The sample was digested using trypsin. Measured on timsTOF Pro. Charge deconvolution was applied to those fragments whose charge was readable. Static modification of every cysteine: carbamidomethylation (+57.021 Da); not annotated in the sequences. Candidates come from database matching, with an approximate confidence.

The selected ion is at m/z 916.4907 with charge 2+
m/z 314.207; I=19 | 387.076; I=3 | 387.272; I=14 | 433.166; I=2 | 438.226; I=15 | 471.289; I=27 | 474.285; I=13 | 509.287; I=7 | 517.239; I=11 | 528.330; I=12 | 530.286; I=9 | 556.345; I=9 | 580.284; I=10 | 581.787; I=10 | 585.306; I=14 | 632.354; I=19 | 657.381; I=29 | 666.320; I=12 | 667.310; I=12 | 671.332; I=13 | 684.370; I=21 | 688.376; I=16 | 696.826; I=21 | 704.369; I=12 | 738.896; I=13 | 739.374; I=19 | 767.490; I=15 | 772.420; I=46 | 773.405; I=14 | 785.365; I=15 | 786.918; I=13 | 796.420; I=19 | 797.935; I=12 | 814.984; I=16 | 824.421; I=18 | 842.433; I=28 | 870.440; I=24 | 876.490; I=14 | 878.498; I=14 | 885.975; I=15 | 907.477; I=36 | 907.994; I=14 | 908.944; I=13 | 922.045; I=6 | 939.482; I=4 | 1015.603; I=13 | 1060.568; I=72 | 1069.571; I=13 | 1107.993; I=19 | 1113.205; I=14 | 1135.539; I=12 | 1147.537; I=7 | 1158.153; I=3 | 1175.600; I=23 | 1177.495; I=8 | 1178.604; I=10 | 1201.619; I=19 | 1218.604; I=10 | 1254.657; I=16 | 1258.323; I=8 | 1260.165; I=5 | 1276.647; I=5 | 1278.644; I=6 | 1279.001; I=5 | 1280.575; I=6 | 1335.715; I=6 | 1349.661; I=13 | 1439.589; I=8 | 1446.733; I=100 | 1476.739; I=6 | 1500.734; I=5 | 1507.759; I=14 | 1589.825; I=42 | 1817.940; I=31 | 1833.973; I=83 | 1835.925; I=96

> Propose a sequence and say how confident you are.
LEIK[Lactyl]TDPSIMGGMIVR
Chance of being right: 0.90

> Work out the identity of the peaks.
387.272 -> y3 | 530.286 -> internal-IK[Lactyl]TD | 556.345 -> b4 | 632.354 -> y6 | 657.381 -> b5 | 772.420 -> b6 | 786.918 -> y14-NH3++ | 876.490 -> y8 | 907.477 -> p-H2O++ | 939.482 -> b8-NH3 | 1060.568 -> y10 | 1069.571 -> b9 | 1175.600 -> y11 | 1276.647 -> y12 | 1476.739 -> y13 | 1589.825 -> y14

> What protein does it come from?
ATP synthase peripheral stalk subunit OSCP, mitochondrial (Atp5po, Q9DB20), residues 173 to 188.